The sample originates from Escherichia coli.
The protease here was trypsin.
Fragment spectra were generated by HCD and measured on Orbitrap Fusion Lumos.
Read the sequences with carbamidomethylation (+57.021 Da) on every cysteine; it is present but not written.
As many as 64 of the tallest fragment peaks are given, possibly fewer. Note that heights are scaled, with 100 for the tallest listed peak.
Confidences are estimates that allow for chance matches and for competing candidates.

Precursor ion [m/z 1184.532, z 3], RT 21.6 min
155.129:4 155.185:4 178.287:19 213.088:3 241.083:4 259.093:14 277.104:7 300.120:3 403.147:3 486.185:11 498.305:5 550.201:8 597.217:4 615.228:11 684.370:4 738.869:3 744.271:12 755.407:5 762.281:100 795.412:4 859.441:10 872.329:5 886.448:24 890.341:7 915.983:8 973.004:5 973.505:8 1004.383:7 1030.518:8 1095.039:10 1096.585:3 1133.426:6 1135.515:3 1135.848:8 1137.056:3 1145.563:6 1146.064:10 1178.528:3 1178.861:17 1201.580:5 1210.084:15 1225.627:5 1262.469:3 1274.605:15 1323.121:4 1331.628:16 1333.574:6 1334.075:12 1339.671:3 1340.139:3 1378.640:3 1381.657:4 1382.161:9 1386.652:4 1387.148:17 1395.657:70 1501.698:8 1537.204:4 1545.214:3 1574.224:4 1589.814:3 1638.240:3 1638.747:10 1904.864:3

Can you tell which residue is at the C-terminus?
Glutamate, symbol E.

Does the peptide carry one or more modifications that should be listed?
Modifications to report: none.

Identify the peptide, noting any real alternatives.
* LIRDGEAMPIENHLQLNDETEENQPDSGEEE (confident, 99%)

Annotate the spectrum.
{"internal PD": 213.088, "y2-H2O": 259.093, "y2": 277.104, "internal PDS": 300.120, "internal SGEE": 403.147, "internal PDSGE": 486.185, "b4": 498.305, "y5": 550.201, "internal PDSGEE": 615.228, "b6": 684.370, "b13 2+": 738.869, "y7-H2O": 744.271, "b7": 755.407, "y7": 762.281, "b14 2+": 795.412, "b15 2+": 859.441, "y8-H2O": 872.329, "b8": 886.448, "y8": 890.341, "b16 2+": 915.983, "b17 2+": 973.004, "b17 2+ isotope": 973.505, "y9": 1004.383, "b18 2+": 1030.518, "b19 2+": 1095.039, "b10": 1096.585, "y10": 1133.426, "b20-NH3 2+": 1137.056, "b20 2+": 1145.563, "b20 2+ isotope": 1146.064, "prec-H2O 3+": 1178.528, "prec-NH3 3+": 1178.861, "b21-NH3 2+": 1201.580, "b21 2+": 1210.084, "b11": 1225.627, "y11": 1262.469, "b22 2+": 1274.605, "b23-NH3 2+": 1323.121, "b23 2+": 1331.628, "y23 2+": 1333.574, "y23 2+ isotope": 1334.075, "b12": 1339.671, "b24-H2O 2+": 1386.652, "b24-NH3 2+": 1387.148, "b24 2+": 1395.657, "b26 2+": 1501.698, "b27 2+": 1545.214, "b14": 1589.814, "b29 2+": 1638.240}

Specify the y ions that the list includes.
y2, y5, y7, y8, y9, y10, y11 and y23.

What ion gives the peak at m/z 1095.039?
The identity of the m/z 1095.039 peak is b19 2+: the first 19 residues (LIRDGEAMPIENHLQLNDE), charge 2+.

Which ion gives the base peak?
The ion y7 accounts for m/z 762.281: the last 7 residues (PDSGEEE), charge 1+.

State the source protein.
Chromosome partition protein MukE (mukE, Q8XDG1), residues 195 to 225.